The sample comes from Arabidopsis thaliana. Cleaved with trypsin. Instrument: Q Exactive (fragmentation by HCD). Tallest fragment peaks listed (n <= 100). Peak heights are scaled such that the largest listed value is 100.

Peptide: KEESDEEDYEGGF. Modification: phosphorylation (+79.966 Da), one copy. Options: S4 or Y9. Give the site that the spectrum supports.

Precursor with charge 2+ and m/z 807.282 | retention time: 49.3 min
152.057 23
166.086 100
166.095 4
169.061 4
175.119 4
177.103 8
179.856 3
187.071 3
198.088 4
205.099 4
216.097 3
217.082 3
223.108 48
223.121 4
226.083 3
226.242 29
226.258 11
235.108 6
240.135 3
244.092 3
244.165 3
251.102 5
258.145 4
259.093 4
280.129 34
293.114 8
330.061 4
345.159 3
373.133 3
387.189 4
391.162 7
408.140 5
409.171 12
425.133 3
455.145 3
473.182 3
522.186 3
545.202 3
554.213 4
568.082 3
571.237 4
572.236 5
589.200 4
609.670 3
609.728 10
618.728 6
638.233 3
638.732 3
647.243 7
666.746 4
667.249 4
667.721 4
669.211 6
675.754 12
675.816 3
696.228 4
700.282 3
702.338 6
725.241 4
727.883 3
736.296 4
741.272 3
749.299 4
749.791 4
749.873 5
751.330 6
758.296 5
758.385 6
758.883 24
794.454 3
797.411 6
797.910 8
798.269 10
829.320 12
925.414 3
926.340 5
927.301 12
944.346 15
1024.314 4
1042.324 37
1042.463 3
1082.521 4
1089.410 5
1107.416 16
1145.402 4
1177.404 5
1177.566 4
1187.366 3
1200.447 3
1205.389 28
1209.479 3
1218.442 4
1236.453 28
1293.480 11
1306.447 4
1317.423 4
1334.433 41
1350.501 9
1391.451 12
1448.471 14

S4 is the modified position, so the peptide reads KEES(+79.97)DEEDYEGGF. The signal assigned to b5 at 669.211, b7 at 927.301 and b8 at 1042.324 is compatible with S4 and not with Y9.

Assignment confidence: 99%
Peak annotations: 166.09 y1; 223.11 y2; 280.13 y3; 409.17 y4; 572.24 y5; 258.15 b2; 387.19 b3; 669.21 b5; 927.30 b7; 1042.32 b8; 1205.39 b9; 1334.43 b10; 667.72 b10++; 1391.45 b11; 696.23 b11++; 1448.47 b12; 391.16 y4-H2O; 240.14 b2-H2O; 571.24 b5-H3PO4; 700.28 b6-H3PO4; 829.32 b7-H3PO4; 455.15 b7-H2O++; 944.35 b8-H3PO4; 1024.31 b8-H2O; 1107.42 b9-H3PO4; 1187.37 b9-H2O; 554.21 b9-H3PO4++; 1236.45 b10-H3PO4; 618.73 b10-H3PO4++; 1293.48 b11-H3PO4; 647.24 b11-H3PO4++; 1350.50 b12-H3PO4; 675.75 b12-H3PO4++; 758.30 precursor-H3PO4++; 169.06 EG-H2O internal; 187.07 EG internal; 226.08 EGG-H2O internal; 244.09 EGG internal; 259.09 EE internal; 293.11 YE internal; 408.14 EDY internal